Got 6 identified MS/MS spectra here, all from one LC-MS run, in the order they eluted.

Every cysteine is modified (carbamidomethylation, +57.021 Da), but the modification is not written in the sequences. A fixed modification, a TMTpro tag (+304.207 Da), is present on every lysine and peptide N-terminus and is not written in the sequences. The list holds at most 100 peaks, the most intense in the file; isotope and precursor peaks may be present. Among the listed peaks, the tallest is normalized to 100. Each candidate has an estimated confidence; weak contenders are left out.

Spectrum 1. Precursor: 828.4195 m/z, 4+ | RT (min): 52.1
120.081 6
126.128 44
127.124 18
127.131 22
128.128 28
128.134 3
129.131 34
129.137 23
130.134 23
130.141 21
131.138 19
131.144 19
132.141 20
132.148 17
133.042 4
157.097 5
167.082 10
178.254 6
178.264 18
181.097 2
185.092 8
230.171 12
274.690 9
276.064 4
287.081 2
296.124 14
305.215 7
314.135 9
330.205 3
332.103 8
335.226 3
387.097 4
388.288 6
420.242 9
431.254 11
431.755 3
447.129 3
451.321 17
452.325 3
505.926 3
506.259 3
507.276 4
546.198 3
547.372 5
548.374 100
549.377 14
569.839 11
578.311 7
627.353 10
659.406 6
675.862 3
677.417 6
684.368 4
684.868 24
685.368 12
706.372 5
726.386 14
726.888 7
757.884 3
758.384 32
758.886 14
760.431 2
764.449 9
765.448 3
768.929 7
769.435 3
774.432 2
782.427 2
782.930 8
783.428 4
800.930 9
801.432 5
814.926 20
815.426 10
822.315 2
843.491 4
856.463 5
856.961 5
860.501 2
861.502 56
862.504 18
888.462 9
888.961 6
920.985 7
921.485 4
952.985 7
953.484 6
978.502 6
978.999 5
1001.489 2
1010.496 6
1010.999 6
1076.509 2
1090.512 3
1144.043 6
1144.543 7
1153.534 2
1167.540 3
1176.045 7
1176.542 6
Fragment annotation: y1 +K = 451.32, y2 +P = 548.37, y2++ = 274.69, y3 +E = 677.42, y4 +S = 764.45, y5 +P = 861.50, y5++ = 431.25, b1 +D = 420.24, b2 +S = 507.28, b3 +A = 578.31, b4 +Q = 706.37, b5++ +K = 569.84, b6++ +D = 627.35, b7++ +D = 684.87, b8++ +M[Oxidation] = 758.38, b9++ +I = 814.93, b10++ +F = 888.46, b11++ +E = 952.99, b12++ +D = 1010.50, b13++ +C = 1090.51, b15++ +GN = 1176.05, y3-H2O = 659.41, y3-H2O++ = 330.21, y5-H2O = 843.49, b7-H2O++ = 675.86, b12-H2O++ = 1001.49, b15-NH3++ = 1167.54, int. PS-CO = 157.10, int. PS-H2O = 167.08, int. PS = 185.09, int. DC = 276.06, int. PSE-H2O = 296.12, int. PSE = 314.14, int. CGN = 332.10, int. DCGN = 447.13, Imm-F = 120.08, Imm-C(cam) = 133.04, intact tag = 305.22, reporter ion = 126.13, reporter ion = 127.12, reporter ion = 127.13, reporter ion = 128.13, reporter ion = 128.13, reporter ion = 129.13, reporter ion = 129.14, reporter ion = 130.13, reporter ion = 130.14, reporter ion = 131.14, reporter ion = 131.14, reporter ion = 132.14, reporter ion = 132.15, y5++ iso1 = 431.76, y1 iso1 = 452.33, y2 iso1 = 549.38, b7++ iso1 = 685.37, b8++ iso1 = 758.89, y4 iso1 = 765.45, b9++ iso1 = 815.43, y5 iso1 = 862.50, b10++ iso1 = 888.96, b11++ iso1 = 953.48, b12++ iso1 = 1011.00, b15++ iso1 = 1176.54
Possible sequences:
* DSAQKDDM[Oxidation]IFEDCGNVPSEPK | 99%
Chemical formula: C122[13C]21H227N29[15N]6O49S2 | Matched intensity: 82% | Bonds covered: 19 of 20 | Organism: Mus musculus

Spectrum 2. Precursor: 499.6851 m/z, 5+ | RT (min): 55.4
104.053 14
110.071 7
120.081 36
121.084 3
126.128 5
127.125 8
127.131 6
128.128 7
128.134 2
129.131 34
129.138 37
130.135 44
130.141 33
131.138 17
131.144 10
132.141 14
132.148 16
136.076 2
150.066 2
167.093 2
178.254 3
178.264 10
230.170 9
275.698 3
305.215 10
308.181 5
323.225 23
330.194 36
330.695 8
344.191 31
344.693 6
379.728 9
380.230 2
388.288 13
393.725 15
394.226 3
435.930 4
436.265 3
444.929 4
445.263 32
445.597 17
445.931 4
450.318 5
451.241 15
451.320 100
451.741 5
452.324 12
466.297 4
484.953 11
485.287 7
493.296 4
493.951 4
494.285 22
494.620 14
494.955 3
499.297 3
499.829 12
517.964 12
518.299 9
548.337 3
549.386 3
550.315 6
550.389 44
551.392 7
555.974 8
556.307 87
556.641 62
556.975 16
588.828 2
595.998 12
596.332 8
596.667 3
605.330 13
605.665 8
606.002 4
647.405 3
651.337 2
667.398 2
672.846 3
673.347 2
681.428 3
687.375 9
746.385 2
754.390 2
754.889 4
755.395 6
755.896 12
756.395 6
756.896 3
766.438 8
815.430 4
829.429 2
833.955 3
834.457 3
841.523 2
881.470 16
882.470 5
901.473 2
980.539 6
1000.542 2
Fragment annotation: y1 +K = 451.32, y2 +V = 550.39, y2++ = 275.70, y3 +M = 681.43, b2 +TS = 493.30, b3 +G = 550.32, b4 +H = 687.38, b4++ = 344.19, b5++ +V = 393.73, b6 +D = 901.47, b6++ = 451.24, b7+++ +K = 445.26, b8+++ +F = 494.29, b9+++ +A = 517.96, b10++ +D = 833.96, b10+++ = 556.31, b11+++ +F = 605.33, int. DK = 548.34, int. VDK = 647.41, int. DKFA = 766.44, Imm-M = 104.05, Imm-H = 110.07, Imm-F = 120.08, intact tag = 305.22, reporter ion = 126.13, reporter ion = 127.13, reporter ion = 127.13, reporter ion = 128.13, reporter ion = 128.13, reporter ion = 129.13, reporter ion = 129.14, reporter ion = 130.14, reporter ion = 130.14, reporter ion = 131.14, reporter ion = 131.14, reporter ion = 132.14, reporter ion = 132.15, Imm-F iso1 = 121.08, b4++ iso1 = 344.69, b5++ iso1 = 394.23, b7+++ iso1 = 445.60, b7+++ iso2 = 445.93, b6++ iso1 = 451.74, y1 iso1 = 452.32, b8+++ iso1 = 494.62, b8+++ iso2 = 494.96, b9+++ iso1 = 518.30, y2 iso1 = 551.39, b10+++ iso1 = 556.64, b10+++ iso2 = 556.98, b11+++ iso1 = 605.67, b11+++ iso2 = 606.00, b10++ iso1 = 834.46
Possible sequences:
* TSGHVDKFADFMVK | 99%
Chemical formula: C95[13C]21H183N21[15N]6O30S | Matched intensity: 75% | Bonds covered: 12 of 13 | Organism: Mus musculus

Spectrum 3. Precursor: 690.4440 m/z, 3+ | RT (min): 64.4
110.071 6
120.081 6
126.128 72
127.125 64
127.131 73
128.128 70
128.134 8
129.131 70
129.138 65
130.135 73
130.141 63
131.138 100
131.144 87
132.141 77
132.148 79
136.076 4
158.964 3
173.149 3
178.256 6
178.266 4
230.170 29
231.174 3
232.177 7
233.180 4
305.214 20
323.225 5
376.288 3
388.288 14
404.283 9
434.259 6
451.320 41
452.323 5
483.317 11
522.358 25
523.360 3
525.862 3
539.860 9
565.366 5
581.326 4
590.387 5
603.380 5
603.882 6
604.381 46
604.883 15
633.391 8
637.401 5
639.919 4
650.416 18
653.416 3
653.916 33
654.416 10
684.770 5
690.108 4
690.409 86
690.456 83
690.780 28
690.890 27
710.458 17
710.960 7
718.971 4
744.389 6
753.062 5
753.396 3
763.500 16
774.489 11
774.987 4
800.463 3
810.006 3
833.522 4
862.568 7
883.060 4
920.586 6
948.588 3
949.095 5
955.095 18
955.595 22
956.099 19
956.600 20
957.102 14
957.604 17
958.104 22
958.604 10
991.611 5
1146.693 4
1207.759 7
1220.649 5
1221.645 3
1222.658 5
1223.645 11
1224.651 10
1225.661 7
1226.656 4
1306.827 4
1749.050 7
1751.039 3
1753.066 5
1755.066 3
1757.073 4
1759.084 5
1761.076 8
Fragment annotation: y1 +K = 451.32, y2 +A = 522.36, y3 +Q = 650.42, y4 +L = 763.50, y5 +V = 862.57, y6 +E = 991.61, y9++ +KEL = 833.52, b1 +V = 404.28, b3++ +KE = 483.32, b4++ +L = 539.86, b5 +E = 1207.76, b5++ = 604.38, b6 +V = 1306.83, b6++ = 653.92, b7++ +L = 710.46, b8++ +Q = 774.49, b9++ +A = 810.01, y3-NH3 = 633.39, a1 = 376.29, precursor-NH3+++ = 684.77, intact tag = 305.21, reporter ion = 126.13, reporter ion = 127.13, reporter ion = 127.13, reporter ion = 128.13, reporter ion = 128.13, reporter ion = 129.13, reporter ion = 129.14, reporter ion = 130.14, reporter ion = 130.14, reporter ion = 131.14, reporter ion = 131.14, reporter ion = 132.14, reporter ion = 132.15, y1 iso1 = 452.32, y2 iso1 = 523.36, b5++ iso1 = 604.88, b6++ iso1 = 654.42, b7++ iso1 = 710.96, b8++ iso1 = 774.99
Possible sequences:
* VKELEVLQAK | 99%
Chemical formula: C76[13C]21H168N16[15N]6O25 | Matched intensity: 66% | Bonds covered: 8 of 9 | Organism: Mus musculus

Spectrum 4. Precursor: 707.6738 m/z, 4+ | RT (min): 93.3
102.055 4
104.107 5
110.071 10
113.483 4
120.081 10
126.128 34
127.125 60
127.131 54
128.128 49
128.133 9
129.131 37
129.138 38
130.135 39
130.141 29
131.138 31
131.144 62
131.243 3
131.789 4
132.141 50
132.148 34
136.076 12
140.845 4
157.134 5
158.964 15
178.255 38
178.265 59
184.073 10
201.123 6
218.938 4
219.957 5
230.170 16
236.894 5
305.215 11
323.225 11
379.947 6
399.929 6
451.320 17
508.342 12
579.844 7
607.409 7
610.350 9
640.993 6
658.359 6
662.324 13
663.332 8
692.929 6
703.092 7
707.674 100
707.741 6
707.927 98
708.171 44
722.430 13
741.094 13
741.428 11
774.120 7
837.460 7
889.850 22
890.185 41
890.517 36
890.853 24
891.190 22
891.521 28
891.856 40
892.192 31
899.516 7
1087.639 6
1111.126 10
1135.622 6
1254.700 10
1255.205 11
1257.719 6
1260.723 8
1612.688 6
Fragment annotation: y1 +K = 451.32, y2 +G = 508.34, y3 +V = 607.41, y4 +D = 722.43, y5 +D = 837.46, b3++ +ALR = 323.23, b7 = 1087.64, b8++ +A = 579.84, b10++ +LL = 692.93, b15++ = 1111.13, b15+++ = 741.09, b16+++ +V = 774.12, precursor++++ = 707.67, Imm-E = 102.06, intact tag = 305.22, reporter ion = 126.13, reporter ion = 127.13, reporter ion = 127.13, reporter ion = 128.13, reporter ion = 128.13, reporter ion = 129.13, reporter ion = 129.14, reporter ion = 130.14, reporter ion = 130.14, reporter ion = 131.14, reporter ion = 131.14, reporter ion = 132.14, reporter ion = 132.15, precursor++++ iso1 = 707.93, precursor++++ iso2 = 708.17, b15+++ iso1 = 741.43
Possible sequences:
* ALRAELEALLSSKDDVGK | 99%
Chemical formula: C106[13C]21H218N26[15N]6O38 | Matched intensity: 61% | Bonds covered: 9 of 17 | Organism: Mus musculus

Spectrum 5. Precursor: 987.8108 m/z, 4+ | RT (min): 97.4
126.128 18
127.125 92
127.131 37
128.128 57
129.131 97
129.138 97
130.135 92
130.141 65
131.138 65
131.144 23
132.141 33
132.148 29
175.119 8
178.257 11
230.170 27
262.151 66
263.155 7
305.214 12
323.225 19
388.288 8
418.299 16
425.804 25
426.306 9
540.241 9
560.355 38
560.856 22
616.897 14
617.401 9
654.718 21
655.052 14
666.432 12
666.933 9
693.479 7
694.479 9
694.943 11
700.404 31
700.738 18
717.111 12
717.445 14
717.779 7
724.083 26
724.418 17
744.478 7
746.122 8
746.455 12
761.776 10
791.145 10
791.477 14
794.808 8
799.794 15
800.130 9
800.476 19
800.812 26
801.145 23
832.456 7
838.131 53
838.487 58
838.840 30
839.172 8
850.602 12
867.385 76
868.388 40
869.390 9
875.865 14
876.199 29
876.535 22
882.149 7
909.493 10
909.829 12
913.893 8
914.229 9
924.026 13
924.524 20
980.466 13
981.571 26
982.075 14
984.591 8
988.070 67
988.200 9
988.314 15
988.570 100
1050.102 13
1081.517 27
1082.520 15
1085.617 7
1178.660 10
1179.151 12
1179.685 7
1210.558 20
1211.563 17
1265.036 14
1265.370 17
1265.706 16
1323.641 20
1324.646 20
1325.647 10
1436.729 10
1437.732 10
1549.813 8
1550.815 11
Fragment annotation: y1 +R = 175.12, y2 +S = 262.15, y4 +YD = 540.24, y7 +PTE = 867.39, y8 +L = 980.47, y9 +T = 1081.52, y10 +E = 1210.56, y11 +L = 1323.64, y12 +I = 1436.73, y13 +L = 1549.81, b1 +L = 418.30, b2 +K = 850.60, b2++ = 425.80, b5++ +PGD = 560.36, b6++ +L = 616.90, b7++ +V = 666.43, b8++ +G = 694.94, b9++ +V = 744.48, b12+++ +NKD = 717.11, b13+++ +S = 746.12, b14+++ +Y = 800.48, b16+++ +LI = 875.87, intact tag = 305.21, reporter ion = 126.13, reporter ion = 127.13, reporter ion = 127.13, reporter ion = 128.13, reporter ion = 129.13, reporter ion = 129.14, reporter ion = 130.14, reporter ion = 130.14, reporter ion = 131.14, reporter ion = 131.14, reporter ion = 132.14, reporter ion = 132.15, y2 iso1 = 263.16, b2++ iso1 = 426.31, b5++ iso1 = 560.86, b6++ iso1 = 617.40, b7++ iso1 = 666.93, b12+++ iso1 = 717.45, b12+++ iso2 = 717.78, b13+++ iso1 = 746.46, b14+++ iso1 = 800.81, b14+++ iso2 = 801.15, y7 iso1 = 868.39, y7 iso2 = 869.39, b16+++ iso1 = 876.20, b16+++ iso2 = 876.54, y9 iso1 = 1082.52, y10 iso1 = 1211.56, y11 iso1 = 1324.65, y11 iso2 = 1325.65, y12 iso1 = 1437.73, y13 iso1 = 1550.82
Possible sequences:
* LKPGDLVGVNKDSYLILETLPTEYDSR | 99%
Chemical formula: C160[13C]21H294N36[15N]6O54 | Matched intensity: 64% | Bonds covered: 19 of 26 | Organism: Mus musculus

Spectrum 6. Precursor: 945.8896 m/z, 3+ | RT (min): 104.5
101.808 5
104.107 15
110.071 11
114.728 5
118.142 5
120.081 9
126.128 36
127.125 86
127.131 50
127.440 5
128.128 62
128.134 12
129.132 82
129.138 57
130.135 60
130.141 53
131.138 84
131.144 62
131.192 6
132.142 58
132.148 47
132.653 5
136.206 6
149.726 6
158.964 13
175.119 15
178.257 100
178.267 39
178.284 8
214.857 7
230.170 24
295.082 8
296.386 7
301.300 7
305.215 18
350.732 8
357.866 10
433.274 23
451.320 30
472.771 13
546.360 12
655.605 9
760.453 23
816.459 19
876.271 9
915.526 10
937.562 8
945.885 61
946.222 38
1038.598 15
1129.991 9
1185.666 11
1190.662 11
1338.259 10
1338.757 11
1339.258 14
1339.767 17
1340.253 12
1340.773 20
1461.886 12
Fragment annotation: y1 +R = 175.12, y8 = 816.46, y9 +V = 915.53, y11 +NK = 1461.89, y15++ = 937.56, y17++ +TT = 1038.60, b1 +Q = 433.27, b2 +L = 546.36, b4 +VD = 760.45, b8 = 1190.66, precursor+++ = 945.89, intact tag = 305.22, reporter ion = 126.13, reporter ion = 127.13, reporter ion = 127.13, reporter ion = 128.13, reporter ion = 128.13, reporter ion = 129.13, reporter ion = 129.14, reporter ion = 130.14, reporter ion = 130.14, reporter ion = 131.14, reporter ion = 131.14, reporter ion = 132.14, reporter ion = 132.15, precursor+++ iso1 = 946.22
Possible sequences:
* QLVDTTVELANKVGAAEIISR | 90%
Chemical formula: C112[13C]14H217N29[15N]4O39 | Matched intensity: 68% | Bonds covered: 9 of 20 | Organism: Mus musculus

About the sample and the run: The material is from Mus musculus. The sample: material: heart. Cleaved with trypsin. These are HCD spectra acquired on Orbitrap Fusion Lumos.